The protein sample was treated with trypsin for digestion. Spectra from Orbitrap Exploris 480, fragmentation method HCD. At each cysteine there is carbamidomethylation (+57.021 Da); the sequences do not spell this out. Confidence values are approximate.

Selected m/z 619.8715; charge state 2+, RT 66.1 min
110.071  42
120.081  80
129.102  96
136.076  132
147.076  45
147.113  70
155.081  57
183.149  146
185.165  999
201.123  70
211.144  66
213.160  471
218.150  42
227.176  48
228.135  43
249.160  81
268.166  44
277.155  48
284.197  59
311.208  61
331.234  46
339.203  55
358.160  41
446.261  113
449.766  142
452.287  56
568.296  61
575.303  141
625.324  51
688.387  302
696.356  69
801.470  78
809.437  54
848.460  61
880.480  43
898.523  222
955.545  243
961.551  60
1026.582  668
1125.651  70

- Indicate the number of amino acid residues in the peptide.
  12 residues.

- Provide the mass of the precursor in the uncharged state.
  Evaluating 2 × (m/z − 1.00728) gives 1237.728 Da.

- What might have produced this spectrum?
  IVAGPILEDLAK
Certainty: confident, 99%

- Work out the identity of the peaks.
  y1 +K = 147.113, y2 +A = 218.150, y3 +L = 331.234, y4 +D = 446.261, y5 +E = 575.303, y6 +L = 688.387, y7 +I = 801.470, y8 +P = 898.523, y8 2+ = 449.766, y9 +G = 955.545, y10 +A = 1026.582, y11 +V = 1125.651, b2 +IV = 213.160, b3 +A = 284.197, y1-H2O = 129.102, y2-NH3 = 201.123, a2 = 185.165, internal-GP = 155.081, internal-PI-CO = 183.149, internal-PI = 211.144, internal-IL = 227.176, internal-VAG = 228.135, internal-GPI = 268.166, internal-AGPI = 339.203, internal-LED = 358.160, internal-PILED = 568.296

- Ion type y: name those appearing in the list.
  y1, y2, y3, y4, y5, y6, y7, y8, y9, y10 and y11.